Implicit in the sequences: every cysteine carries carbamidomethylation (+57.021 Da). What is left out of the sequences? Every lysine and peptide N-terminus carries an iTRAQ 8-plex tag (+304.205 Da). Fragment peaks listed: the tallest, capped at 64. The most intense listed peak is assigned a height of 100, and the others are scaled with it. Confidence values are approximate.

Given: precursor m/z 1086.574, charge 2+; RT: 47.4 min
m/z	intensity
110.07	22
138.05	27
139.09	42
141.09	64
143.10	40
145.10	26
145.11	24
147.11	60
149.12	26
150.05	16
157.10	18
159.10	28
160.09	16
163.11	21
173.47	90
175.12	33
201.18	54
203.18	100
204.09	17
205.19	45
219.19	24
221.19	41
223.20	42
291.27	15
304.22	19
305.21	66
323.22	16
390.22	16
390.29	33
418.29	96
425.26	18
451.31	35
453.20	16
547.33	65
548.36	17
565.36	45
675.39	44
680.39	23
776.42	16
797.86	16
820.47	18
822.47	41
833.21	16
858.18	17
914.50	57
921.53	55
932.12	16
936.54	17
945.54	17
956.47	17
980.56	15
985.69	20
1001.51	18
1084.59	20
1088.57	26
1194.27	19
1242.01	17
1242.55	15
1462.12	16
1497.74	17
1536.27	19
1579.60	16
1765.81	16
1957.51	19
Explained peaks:
mz,ion
110.07,imm. H
390.29,a1
418.29,b1
451.31,y1
547.33,b2
565.36,y2
675.39,b3
680.39,y3
822.47,b4
914.50,y5
921.53,b5
1001.51,y6
1084.59,b6
1088.57,y7
1497.74,y10
Possible sequences:
1. IEQFVYSSPHDNK | 99%
Modified residues: only the fixed ones
Elemental formula: C84[13C]14H150N24[15N]2O29
Monoisotopic mass: 2171.1472 Da
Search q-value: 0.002
Order not fixed by the main ion series: P9-H10

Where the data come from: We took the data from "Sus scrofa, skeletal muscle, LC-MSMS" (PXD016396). Derived from Sus scrofa domesticus. Recorded for this sample: run type: fraction series; strain: Duroc x Landrace x Large White crossbred; material: longissimus dorsi skeletal muscle; multiplexed diets: control (1.31% lysine), lysine deficiency (0.83% lysine), lysine rescue, pooled reference; fraction: 14. Digestion protease: trypsin. Spectra were recorded on Orbitrap Fusion using HCD fragmentation.